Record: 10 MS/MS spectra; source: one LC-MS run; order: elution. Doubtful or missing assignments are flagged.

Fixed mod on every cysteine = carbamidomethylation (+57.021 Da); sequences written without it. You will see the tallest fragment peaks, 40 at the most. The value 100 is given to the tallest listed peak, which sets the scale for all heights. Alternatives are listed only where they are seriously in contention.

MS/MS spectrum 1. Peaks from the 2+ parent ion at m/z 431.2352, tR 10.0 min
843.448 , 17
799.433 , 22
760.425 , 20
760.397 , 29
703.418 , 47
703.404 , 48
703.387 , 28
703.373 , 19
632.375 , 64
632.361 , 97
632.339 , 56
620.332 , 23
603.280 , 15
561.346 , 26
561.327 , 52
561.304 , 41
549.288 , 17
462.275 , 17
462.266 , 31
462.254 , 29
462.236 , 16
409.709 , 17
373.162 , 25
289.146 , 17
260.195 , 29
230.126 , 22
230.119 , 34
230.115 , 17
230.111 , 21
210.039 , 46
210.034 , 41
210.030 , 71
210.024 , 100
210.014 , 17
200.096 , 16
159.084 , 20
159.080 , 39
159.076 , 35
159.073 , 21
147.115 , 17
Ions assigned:
y1 147.115
b2 159.076
b3 230.115
y2 260.195
y4 462.254
y5 561.327
y6 632.361
y7 703.404
y8 760.425
Likeliest peptide: TGAAVSDIK [98%]
Mods: none

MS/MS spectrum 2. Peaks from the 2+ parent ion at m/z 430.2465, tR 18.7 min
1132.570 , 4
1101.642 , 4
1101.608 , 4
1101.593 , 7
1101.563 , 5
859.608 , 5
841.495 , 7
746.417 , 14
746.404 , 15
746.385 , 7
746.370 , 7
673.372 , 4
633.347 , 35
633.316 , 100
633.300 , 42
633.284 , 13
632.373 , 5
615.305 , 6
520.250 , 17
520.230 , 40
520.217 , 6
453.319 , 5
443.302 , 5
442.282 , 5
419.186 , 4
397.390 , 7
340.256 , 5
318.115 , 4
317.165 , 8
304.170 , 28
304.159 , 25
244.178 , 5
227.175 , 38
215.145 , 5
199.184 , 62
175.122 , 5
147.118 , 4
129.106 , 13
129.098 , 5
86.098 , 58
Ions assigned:
Imm-L/I 86.098
y1 175.122
a2 199.184
b2 227.175
y2 304.159
y5^2+ 317.165
b3 340.256
y3 419.186
y4 520.230
y5-H2O 615.305
y5 633.316
y6 746.404
Likeliest peptide: LLLTDER [90%]
Mods: none

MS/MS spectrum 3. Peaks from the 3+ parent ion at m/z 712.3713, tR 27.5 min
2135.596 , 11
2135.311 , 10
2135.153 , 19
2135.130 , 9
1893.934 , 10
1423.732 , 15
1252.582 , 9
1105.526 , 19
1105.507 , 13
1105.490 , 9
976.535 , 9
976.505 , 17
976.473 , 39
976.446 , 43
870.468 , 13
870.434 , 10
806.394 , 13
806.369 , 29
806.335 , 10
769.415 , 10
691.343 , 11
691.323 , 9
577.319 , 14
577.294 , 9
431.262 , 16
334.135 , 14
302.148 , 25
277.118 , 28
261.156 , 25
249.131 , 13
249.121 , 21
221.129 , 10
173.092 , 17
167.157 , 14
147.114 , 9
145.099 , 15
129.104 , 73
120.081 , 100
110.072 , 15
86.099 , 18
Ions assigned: no assignments
Likeliest peptide: no peptide assigned
A peptide near this m/z would explain some peaks: ATFEGIDMEAVNK, charge 2, m/z 712.84; its peaks: y1 147.114, b2 173.092, y2 261.156, y4 431.262, y6 691.343, y7 806.369, y9 976.473, y10 1105.526, y11 1252.582

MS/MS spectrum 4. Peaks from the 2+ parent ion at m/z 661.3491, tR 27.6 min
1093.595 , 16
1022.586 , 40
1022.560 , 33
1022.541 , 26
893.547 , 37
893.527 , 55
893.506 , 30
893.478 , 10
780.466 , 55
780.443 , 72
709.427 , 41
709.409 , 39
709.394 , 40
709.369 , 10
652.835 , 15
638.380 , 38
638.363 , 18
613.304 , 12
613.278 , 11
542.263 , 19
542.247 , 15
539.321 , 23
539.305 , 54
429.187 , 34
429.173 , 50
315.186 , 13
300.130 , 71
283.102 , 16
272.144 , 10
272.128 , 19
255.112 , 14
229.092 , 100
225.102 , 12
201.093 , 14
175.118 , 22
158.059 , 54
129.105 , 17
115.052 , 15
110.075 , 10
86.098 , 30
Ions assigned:
y1 175.118
b3-H2O 225.102
b4-NH3 283.102
b4 300.130
precursor-NH3^2+ 652.835
y10 1022.560
Likeliest peptide: GQGGAHGGRAAARR [35%]; or anything else [65%]

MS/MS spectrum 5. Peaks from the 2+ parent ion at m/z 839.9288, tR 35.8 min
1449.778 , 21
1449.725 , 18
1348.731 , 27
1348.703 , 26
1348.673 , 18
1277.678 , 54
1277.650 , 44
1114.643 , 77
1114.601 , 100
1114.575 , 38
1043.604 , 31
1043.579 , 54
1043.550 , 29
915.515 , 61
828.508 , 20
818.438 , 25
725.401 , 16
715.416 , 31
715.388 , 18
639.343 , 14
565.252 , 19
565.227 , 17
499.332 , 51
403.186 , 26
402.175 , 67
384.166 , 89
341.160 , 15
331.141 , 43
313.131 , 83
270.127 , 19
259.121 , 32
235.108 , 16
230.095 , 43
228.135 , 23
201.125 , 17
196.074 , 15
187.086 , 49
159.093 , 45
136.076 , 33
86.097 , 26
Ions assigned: no assignments
Likeliest peptide: no peptide assigned

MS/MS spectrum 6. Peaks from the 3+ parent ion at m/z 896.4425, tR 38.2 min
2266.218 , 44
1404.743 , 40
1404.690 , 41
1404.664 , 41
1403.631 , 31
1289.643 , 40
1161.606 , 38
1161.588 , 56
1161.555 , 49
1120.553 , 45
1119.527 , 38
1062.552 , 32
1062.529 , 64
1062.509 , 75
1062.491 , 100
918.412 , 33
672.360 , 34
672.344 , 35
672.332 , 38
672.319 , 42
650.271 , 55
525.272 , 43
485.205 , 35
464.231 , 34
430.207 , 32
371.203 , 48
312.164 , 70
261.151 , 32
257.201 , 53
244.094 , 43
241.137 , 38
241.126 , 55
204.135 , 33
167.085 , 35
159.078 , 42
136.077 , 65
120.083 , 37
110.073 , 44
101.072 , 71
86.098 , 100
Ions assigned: no assignments
Likeliest peptide: unknown

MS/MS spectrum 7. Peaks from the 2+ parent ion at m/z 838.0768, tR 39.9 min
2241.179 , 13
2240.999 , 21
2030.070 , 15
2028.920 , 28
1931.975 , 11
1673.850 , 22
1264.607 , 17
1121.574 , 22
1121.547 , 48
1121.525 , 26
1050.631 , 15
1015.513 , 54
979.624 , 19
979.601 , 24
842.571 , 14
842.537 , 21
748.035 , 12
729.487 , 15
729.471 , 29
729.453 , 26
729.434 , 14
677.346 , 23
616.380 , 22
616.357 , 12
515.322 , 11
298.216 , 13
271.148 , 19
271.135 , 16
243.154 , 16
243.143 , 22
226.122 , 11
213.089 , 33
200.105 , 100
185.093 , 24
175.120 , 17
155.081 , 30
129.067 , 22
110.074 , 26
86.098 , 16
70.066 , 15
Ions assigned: no assignments
Likeliest peptide: none found

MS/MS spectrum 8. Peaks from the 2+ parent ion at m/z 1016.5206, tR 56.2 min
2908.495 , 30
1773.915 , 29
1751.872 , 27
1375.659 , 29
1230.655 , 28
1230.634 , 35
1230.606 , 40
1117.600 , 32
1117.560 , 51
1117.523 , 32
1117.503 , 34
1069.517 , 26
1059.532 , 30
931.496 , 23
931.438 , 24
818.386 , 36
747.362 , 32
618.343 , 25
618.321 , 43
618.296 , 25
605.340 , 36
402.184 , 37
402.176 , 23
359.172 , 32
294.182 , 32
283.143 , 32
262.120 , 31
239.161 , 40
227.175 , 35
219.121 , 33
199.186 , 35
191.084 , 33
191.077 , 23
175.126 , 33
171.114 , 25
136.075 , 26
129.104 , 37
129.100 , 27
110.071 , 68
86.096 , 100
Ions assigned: no assignments
Likeliest peptide: not identified

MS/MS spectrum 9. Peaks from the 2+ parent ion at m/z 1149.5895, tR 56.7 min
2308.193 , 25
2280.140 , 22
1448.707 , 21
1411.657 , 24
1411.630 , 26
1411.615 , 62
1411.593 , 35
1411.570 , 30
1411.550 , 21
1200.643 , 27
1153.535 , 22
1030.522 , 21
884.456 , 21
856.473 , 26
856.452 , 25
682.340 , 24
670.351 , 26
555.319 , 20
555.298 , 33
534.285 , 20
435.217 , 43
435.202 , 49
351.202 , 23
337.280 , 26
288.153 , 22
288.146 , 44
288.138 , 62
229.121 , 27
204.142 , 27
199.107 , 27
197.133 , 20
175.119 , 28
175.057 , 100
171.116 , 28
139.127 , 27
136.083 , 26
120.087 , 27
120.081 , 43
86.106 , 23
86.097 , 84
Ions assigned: no assignments
Likeliest peptide: no peptide assigned

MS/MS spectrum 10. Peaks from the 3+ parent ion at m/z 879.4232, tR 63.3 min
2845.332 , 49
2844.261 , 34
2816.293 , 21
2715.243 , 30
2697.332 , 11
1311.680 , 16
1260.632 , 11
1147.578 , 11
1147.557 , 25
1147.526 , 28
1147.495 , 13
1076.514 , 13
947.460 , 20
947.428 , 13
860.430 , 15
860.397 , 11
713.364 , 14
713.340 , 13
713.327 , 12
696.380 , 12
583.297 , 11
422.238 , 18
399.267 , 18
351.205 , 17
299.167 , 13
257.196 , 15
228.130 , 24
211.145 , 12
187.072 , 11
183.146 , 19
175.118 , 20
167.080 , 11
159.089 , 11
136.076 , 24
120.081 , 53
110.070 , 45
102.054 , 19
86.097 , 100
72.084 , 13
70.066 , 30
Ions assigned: no assignments
Likeliest peptide: no confident match

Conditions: The sample comes from Streptomyces globisporus. Streptomyces isolates from the rhizosphere of wild medicinal plants are screened for novel bioactive compounds, with shotgun proteomics used to support discovery and characterization. Isolates were grown in ISP-4 broth for three days and their intracellular proteins were profiled. The sample was digested using trypsin. Measured on TripleTOF 5600.